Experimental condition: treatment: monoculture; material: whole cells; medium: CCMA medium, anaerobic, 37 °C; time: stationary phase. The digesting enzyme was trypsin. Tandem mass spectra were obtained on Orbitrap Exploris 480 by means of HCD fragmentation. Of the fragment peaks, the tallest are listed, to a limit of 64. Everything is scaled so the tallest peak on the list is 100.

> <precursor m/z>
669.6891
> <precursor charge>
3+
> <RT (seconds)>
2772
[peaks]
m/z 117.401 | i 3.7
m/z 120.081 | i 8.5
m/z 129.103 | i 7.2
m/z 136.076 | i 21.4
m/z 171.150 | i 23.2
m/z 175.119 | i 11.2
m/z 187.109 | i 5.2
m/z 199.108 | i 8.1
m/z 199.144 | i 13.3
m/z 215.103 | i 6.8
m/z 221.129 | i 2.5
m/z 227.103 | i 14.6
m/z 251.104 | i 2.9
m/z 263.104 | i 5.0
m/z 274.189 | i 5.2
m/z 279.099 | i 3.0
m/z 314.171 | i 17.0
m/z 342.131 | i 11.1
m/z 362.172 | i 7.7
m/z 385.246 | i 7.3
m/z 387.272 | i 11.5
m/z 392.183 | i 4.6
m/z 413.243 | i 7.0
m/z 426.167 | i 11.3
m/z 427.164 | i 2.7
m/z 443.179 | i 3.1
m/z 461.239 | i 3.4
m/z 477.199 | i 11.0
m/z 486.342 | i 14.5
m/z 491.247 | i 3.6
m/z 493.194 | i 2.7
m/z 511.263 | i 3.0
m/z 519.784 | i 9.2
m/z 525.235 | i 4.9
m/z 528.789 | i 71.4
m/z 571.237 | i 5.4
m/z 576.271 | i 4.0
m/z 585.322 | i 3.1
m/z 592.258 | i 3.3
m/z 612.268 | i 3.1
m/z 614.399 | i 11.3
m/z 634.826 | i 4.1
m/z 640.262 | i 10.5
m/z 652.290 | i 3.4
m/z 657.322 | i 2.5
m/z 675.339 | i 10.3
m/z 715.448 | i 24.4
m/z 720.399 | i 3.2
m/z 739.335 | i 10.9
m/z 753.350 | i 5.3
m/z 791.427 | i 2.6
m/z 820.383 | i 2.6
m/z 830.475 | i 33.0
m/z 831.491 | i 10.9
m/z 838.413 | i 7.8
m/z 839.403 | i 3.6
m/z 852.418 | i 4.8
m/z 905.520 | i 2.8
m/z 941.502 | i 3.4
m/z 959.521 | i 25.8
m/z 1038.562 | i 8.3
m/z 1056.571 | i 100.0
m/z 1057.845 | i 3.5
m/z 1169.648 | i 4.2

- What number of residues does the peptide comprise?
  Residue count: 17.

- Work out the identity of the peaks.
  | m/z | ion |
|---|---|
| 175.119 | y1+ |
| 274.189 | y2+ |
| 387.272 | y3+ |
| 486.342 | y4+ |
| 614.399 | y5+ |
| 715.448 | y6+ |
| 830.475 | y7+ |
| 959.521 | y8+ |
| 1056.571 | y9+ |
| 528.789 | y9++ |
| 1169.648 | y10+ |
| 585.322 | y10++ |
| 199.144 | b2+ |
| 314.171 | b3+ |
| 413.243 | b4+ |
| 675.339 | b6+ |
| 838.413 | b7+ |
| 941.502 | y8-H2O+ |
| 1038.562 | y9-H2O+ |
| 519.784 | y9-H2O++ |
| 657.322 | b6-H2O+ |
| 820.383 | b7-H2O+ |
| 171.150 | a2+ |
| 385.246 | a4+ |
| 187.109 | internal VD-CO |
| 199.108 | internal PE-CO |
| 215.103 | internal VD |
| 227.103 | internal PE |
| 251.104 | internal DY-CO |
| 263.104 | internal FD |
| 279.099 | internal DY |
| 342.131 | internal PED |
| 362.172 | internal DVF |
| 392.183 | internal DYL |
| 426.167 | internal FDY |
| 443.179 | internal PEDT |
| 461.239 | internal VDVF |
| 477.199 | internal DVFD |
| 525.235 | internal VFDY |
| 571.237 | internal PEDTQ |
| 120.081 | imm. F |
| 136.076 | imm. Y |

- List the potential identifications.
  - VVDVFDYLPEDTQVLVR - firm

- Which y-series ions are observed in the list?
  y1, y2, y3, y4, y5, y6, y7, y8, y9 and y10.